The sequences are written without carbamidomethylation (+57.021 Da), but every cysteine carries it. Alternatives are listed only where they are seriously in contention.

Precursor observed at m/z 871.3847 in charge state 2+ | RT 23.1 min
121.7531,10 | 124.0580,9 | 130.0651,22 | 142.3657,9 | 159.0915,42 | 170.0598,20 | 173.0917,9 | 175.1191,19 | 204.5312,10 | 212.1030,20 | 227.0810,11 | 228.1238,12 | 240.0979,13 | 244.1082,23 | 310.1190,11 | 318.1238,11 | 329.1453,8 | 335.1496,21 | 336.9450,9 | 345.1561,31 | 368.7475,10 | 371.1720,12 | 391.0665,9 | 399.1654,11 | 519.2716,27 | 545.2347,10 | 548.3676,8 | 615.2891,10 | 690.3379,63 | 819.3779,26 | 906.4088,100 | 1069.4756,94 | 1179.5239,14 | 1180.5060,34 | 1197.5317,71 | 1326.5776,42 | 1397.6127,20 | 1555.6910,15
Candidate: WGTAEQYSEGNALCR
Match probability: 99%
Calculated monoisotopic mass: 1740.7526 Da
Precursor mass error: +1.3 ppm
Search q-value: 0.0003
Measured neutral mass: 1740.755 Da
Residues whose order the peaks leave open: G10-N11, A12-L13
Annotation:
ion	m/z
immonium W	159.0915
internal TA	173.0917
y1	175.1191
b2	244.1082
y2-NH3	318.1238
internal AEQ	329.1453
y2	335.1496
b3	345.1561
y4	519.2716
b5	545.2347
y6	690.3379
y7	819.3779
y8	906.4088
y9	1069.4756
y10-H2O	1179.5239
y10-NH3	1180.5060
y10	1197.5317
y11	1326.5776
y12	1397.6127
y14	1555.6910

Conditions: Cleaved with trypsin. Instrument | Q Exactive.